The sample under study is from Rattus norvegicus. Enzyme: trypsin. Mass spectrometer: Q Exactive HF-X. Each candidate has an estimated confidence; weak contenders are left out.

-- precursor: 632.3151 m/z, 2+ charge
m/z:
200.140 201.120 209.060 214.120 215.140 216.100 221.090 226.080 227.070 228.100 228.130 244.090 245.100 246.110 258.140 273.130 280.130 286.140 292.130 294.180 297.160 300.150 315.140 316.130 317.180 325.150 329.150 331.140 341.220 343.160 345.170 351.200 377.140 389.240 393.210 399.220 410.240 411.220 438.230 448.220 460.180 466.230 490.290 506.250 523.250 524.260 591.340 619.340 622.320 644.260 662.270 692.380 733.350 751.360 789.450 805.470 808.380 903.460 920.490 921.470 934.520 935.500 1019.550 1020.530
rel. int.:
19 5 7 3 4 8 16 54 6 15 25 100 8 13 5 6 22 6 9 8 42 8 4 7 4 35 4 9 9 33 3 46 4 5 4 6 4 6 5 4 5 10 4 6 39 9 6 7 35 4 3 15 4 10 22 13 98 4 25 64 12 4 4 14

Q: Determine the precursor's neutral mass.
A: Mass (neutral) 1262.616 Da, computed as (m/z − 1.00728) × 2.

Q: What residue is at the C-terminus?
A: Lysine, K.

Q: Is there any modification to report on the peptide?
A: No reportable modification.

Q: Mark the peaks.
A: 294.180 -> y2 +FK, 351.200 -> y3 +G, 466.230 -> y4 +D, 523.250 -> y5 +G, 622.320 -> y6 +V, 751.360 -> y7 +E, 808.380 -> y8 +G, 921.470 -> y9 +L, 1020.530 -> y10 +V, 244.090 -> b2 +EN, 343.160 -> b3 +V, 448.220 -> y4-H2O, 733.350 -> y7-H2O, 903.460 -> y9-H2O, 226.080 -> b2-H2O, 227.070 -> b2-NH3, 325.150 -> b3-H2O, 438.230 -> b4-H2O, 216.100 -> a2, 214.120 -> int(NV), 286.140 -> int(GEV), 399.220 -> int(VLGE)

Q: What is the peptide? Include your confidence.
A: ENVLGEVGDGFK, secure

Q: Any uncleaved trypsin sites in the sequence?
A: There are none.

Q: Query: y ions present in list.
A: y2, y3, y4, y5, y6, y7, y8, y9 and y10.